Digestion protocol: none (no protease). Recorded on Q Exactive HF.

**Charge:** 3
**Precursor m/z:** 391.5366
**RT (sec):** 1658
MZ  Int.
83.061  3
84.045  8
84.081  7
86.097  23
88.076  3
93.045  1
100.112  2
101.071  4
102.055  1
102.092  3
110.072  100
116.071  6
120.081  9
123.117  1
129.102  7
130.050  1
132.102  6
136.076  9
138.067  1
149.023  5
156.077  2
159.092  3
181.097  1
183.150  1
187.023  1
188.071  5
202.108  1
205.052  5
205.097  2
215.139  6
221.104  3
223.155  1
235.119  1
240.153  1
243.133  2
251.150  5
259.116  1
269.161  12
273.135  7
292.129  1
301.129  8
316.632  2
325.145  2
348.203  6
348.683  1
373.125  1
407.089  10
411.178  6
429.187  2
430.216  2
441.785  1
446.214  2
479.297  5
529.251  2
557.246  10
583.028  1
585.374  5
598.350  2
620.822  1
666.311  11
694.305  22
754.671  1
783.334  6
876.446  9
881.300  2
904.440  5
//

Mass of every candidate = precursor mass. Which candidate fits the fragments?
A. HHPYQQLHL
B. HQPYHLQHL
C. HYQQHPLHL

C, i.e. HYQQHPLHL. b and y ions with a match: 4 for A, 3 for B and 9 for C.

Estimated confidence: 0.99
Peak identities: 84.045 (immonium Q-NH3), 86.097 (immonium L/I), 101.071 (immonium Q), 110.072 (immonium H), 132.102 (y1), 136.076 (immonium Y), 235.119 (HP internal), 240.153 (y4++), 251.150 (y2-H2O), 269.161 (y2), 273.135 (a2), 292.129 (YQ internal), 301.129 (b2), 348.203 (HPL internal), 411.178 (b3-H2O), 429.187 (b3), 479.297 (y4), 529.251 (a4), 557.246 (b4), 666.311 (a5), 694.305 (b5), 876.446 (a7), 904.440 (b7)